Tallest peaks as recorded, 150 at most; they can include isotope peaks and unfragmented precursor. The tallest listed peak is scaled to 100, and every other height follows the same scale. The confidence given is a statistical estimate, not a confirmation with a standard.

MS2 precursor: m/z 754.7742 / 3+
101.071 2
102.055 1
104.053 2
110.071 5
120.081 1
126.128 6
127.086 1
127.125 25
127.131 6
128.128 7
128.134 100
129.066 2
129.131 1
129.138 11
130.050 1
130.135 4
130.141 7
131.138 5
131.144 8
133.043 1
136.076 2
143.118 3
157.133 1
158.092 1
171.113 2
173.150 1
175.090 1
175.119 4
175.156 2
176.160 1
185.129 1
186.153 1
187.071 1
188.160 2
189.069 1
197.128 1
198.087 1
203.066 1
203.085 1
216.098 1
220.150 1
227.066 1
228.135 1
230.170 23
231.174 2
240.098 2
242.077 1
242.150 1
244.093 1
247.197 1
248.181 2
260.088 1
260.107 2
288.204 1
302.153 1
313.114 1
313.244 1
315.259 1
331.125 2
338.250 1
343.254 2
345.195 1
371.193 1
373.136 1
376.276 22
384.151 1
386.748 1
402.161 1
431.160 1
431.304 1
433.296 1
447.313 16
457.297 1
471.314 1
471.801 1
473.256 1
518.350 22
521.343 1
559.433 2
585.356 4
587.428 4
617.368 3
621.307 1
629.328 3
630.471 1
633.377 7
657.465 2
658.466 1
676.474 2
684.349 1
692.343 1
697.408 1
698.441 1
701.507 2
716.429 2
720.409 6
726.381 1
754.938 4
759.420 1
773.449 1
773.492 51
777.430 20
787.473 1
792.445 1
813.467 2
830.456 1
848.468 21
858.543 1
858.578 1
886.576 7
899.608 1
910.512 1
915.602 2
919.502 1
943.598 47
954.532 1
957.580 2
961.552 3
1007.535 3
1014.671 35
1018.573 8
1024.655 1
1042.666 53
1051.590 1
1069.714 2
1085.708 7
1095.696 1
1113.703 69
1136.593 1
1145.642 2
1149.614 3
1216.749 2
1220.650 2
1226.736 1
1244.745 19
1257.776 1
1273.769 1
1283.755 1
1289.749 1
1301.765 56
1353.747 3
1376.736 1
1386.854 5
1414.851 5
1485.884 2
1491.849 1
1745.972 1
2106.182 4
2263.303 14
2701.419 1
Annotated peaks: internal AG-CO (101.071) | immonium M (104.053) | reporter (126.128) | reporter (127.125) | reporter (127.131) | reporter (128.128) | reporter (128.134) | internal AG (129.066) | reporter (129.131) | reporter (129.138) | reporter (130.135) | reporter (130.141) | reporter (131.138) | reporter (131.144) | internal IG-CO (143.118) | internal IA-CO (157.133) | internal IG (171.113) | internal AM-CO (175.090) | internal IA (185.129) | internal AD (187.071) | internal MG (189.069) | internal AGS-H2O (198.087) | internal SD (203.066) | internal AM (203.085) | internal AGS (216.098) | internal GVA (228.135) | intact tag (230.170) | intact tag isotope (231.174) | internal GSD-H2O (242.077) | internal GIA (242.150) | internal GSD (260.088) | internal AMG (260.107) | internal VAM (302.153) | internal AGSD (331.125) | y1 (376.276) | y2 (447.313) | y3 (518.350) | a1 (559.433) | b1 (587.428) | a2 (630.471) | y4 (633.377) | y5 (720.409) | y6-H2O (759.420) | b3 (773.492) | y6 (777.430) | y7-H2O (830.456) | y7 (848.468) | a4 (858.578) | b4 (886.576) | a5 (915.602) | b5 (943.598) | y8 (961.552) | a6 (1014.671) | y9 (1018.573) | b6-H2O (1024.655) | b6 (1042.666) | a7 (1085.708) | b7-H2O (1095.696) | b7 (1113.703) | y10 (1149.614) | a8 (1216.749) | y11 (1220.650) | b8-H2O (1226.736) | b8 (1244.745) | a9 (1273.769) | b9-H2O (1283.755) | b9 (1301.765) | y13 (1376.736) | a10 (1386.854) | b10 (1414.851) | b11 (1485.884)
Top candidate: (tmt)-K(tmt)ADIGVAMGIAGSDAAK(tmt)
Reliability: high
Formula: C90[13C]12H175N22[15N]3O29S | Taxon: Homo sapiens | Measured neutral mass: 2261.301 Da

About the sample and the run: organism=Homo sapiens. Conditions of this sample: material: esophageal biopsy; multiplexed: Barrett's esophagus, paired adjacent normal and non-Barrett's control biopsies. Peptides were generated by digestion with trypsin. Spectra from Q Exactive HF-X. The software merged each recognised isotope cluster into one peak at charge 1.